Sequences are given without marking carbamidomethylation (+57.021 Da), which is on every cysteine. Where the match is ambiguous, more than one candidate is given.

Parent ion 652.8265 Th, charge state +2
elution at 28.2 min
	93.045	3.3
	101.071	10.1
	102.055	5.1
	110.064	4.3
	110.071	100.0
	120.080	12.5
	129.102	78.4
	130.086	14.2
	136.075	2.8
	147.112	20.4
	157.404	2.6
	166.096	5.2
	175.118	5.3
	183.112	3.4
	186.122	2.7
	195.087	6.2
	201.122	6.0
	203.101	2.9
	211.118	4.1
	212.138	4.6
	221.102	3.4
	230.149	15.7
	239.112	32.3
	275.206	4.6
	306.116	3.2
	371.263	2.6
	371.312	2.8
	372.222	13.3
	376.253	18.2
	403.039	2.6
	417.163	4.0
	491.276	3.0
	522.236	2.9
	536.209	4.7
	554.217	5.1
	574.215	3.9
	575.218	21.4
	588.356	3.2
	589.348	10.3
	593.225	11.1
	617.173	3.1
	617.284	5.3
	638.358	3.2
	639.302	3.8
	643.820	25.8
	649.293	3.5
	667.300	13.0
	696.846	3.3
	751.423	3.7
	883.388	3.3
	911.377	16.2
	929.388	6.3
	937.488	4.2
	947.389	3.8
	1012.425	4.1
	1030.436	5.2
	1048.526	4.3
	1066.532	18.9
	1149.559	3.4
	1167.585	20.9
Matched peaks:
147.11  y1
275.21  y2
376.25  y3
491.28  y4
638.36  y5
751.42  y6
937.49  y8
1066.53  y9
1167.59  y10
239.11  b2
554.22  b5
667.30  b6
929.39  b8
1030.44  b9
129.10  y1-H2O
130.09  y1-NH3
1048.53  y9-H2O
1149.56  y10-H2O
221.10  b2-H2O
536.21  b5-H2O
649.29  b6-H2O
911.38  b8-H2O
1012.43  b9-H2O
211.12  a2
639.30  a6
643.82  prec-H2O^2
212.14  int TK-H2O
230.15  int TK
102.06  Imm-E
110.07  Imm-H
120.08  Imm-F
Assignment: HTEGEIFDTKK
Match confidence: 99%
Alternative assignments: -
Theoretical neutral mass: 1303.6408 Da
Precursor error: -1.8 ppm
Matched intensity: 75%
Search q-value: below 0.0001
Residues the ladder does not order: G4-E5

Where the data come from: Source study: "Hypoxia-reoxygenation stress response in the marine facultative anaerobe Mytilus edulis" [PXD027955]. The material is from Mytilus edulis. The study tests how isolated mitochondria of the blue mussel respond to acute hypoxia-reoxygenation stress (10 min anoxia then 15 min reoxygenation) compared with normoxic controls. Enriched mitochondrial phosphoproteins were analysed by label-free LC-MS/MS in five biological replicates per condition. Digestion was done with trypsin. Note that the instrument was Q Exactive.